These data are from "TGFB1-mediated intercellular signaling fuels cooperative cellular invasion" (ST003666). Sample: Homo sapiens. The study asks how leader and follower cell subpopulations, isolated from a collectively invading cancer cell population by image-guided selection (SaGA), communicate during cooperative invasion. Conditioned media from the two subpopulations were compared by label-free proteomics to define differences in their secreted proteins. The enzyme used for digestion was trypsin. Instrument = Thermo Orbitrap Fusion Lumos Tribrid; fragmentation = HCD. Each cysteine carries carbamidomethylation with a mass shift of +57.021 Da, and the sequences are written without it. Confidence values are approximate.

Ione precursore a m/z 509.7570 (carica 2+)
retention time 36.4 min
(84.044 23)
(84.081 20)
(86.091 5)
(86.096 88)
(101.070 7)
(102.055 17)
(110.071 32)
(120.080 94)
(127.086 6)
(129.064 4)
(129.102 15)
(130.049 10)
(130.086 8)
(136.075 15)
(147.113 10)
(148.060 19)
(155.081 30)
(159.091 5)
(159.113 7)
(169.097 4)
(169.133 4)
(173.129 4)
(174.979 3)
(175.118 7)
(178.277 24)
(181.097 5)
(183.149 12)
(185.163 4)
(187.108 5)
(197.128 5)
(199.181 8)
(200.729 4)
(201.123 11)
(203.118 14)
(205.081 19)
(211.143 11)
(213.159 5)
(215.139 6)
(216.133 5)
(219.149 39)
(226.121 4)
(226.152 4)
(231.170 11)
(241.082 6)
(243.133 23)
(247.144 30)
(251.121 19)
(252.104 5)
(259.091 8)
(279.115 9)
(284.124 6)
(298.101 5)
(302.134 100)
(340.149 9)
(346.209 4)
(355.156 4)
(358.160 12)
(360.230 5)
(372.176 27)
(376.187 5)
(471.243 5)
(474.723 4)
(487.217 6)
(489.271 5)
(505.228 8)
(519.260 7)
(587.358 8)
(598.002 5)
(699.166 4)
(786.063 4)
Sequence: FVIEEVPGE (prob. 99%)
PTMs: none | Molecular formula: C47H71N9O16 | Calculated mass: 1017.5019 Da | Order taken from the database: F1-V2, E5-V6
Ion assignments: 84.04 Imm-E-18, 86.10 Imm-L/I, 102.06 Imm-E, 120.08 Imm-F, 127.09 PG-28 internal, 130.05 y1-18, 148.06 y1, 155.08 PG internal, 169.13 VP-28 internal, 185.16 VI-28 internal, 197.13 VP internal, 205.08 y2, 213.16 VI internal, 215.14 IE-28 internal, 219.15 a2, 241.08 EE-18 internal, 243.13 IE internal, 247.14 b2, 259.09 EE internal, 284.12 y3-18, 302.13 y3, 340.15 EEV-18 internal, 358.16 EEV internal, 360.23 b3, 372.18 IEE internal, 471.24 VIEE internal, 489.27 b4